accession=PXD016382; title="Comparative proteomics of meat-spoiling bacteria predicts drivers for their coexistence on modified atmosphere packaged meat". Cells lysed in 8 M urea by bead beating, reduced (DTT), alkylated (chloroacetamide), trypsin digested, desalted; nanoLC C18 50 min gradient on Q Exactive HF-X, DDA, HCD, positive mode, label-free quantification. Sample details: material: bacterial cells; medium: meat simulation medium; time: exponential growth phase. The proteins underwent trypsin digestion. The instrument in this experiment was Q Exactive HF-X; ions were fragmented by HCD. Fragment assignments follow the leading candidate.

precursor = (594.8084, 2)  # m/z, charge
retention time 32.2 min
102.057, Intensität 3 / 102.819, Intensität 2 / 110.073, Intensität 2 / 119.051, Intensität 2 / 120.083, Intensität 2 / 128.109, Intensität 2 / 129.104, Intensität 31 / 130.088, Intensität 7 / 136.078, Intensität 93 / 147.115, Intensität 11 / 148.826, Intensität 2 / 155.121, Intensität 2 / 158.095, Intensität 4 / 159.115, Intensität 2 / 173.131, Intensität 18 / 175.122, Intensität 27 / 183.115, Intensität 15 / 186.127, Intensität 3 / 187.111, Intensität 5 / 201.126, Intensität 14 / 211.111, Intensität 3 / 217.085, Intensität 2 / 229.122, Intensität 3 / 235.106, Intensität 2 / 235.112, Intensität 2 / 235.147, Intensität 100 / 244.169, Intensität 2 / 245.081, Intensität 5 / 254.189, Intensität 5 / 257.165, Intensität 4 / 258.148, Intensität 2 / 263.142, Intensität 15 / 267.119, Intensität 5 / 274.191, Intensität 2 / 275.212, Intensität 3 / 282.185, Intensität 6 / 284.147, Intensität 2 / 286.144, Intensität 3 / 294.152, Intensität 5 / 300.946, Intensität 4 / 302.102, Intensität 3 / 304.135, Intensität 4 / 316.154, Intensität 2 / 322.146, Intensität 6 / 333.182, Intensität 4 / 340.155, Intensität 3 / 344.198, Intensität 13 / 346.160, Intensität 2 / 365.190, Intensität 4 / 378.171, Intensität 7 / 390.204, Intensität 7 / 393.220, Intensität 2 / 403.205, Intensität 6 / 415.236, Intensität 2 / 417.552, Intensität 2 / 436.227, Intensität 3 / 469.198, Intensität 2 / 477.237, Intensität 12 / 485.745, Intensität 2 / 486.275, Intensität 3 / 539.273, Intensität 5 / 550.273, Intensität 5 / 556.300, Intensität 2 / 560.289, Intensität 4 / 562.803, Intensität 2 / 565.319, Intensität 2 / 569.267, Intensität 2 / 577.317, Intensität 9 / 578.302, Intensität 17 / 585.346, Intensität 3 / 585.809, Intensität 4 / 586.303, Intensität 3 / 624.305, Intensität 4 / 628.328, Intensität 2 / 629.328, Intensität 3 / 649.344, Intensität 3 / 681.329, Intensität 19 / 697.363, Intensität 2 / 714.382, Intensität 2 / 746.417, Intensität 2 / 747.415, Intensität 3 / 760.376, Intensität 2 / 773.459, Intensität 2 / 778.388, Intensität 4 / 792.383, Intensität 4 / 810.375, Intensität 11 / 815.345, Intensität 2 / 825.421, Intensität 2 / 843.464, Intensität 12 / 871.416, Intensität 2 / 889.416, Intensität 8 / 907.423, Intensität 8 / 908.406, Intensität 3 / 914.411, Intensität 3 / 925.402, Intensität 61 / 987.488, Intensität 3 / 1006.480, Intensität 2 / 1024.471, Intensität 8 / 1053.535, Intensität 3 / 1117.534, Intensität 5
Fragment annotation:
| m/z | ion |
|---|---|
| 147.115 | y1 |
| 294.152 | y2 |
| 365.190 | y3 |
| 436.227 | y4 |
| 550.273 | y5 |
| 649.344 | y6 |
| 778.388 | y7 |
| 889.416 | y8 |
| 201.126 | b2 |
| 129.104 | y1-H2O |
| 130.088 | y1-NH3 |
| 486.275 | y5-CH4SO |
| 585.346 | y6-CH4SO |
| 760.376 | y7-H2O |
| 825.421 | y8-CH4SO |
| 871.416 | y8-H2O |
| 485.745 | y9-H2O 2+ |
| 183.115 | b2-H2O |
| 282.185 | b3-H2O |
| 393.220 | b4-H2O |
| 173.131 | a2 |
| 102.057 | imm E |
Sequence: VTVE[-18.0106]EVNAAM[+15.9949]K
Confidence: 35%
Other candidates: none close
Observed mass: 1187.602 Da